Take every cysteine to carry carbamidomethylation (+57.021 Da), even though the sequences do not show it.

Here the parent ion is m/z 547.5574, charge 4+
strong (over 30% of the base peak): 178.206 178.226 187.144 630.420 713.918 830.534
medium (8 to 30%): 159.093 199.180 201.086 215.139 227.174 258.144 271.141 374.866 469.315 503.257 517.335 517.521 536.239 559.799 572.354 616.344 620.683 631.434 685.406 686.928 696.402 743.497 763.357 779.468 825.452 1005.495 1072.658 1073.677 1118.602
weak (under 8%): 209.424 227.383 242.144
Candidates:
1. EAIK(gg)SSLIILK(gg)QVMEEK, possible, 40%
2. anything else, possible, 60%
Peaks accounted for:
201.086: b2+
258.144: y2-H2O+
469.315: ILK(gg) internal
503.257: y7++
536.239: y4+
559.799: y8++
616.344: y9++
763.357: y6+
825.452: b7-H2O+
1005.495: y7+
1118.602: y8+

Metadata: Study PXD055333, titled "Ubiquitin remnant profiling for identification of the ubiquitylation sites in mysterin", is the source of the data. The material is from Homo sapiens. The sample: strain: HEK293T; material: cells; genotype: mysterin wild type overexpression; extract: K-ε-GG ubiquitin remnant peptide enrichment. enzyme=trypsin. MS2 spectra: HCD, acquired on Orbitrap Fusion Lumos.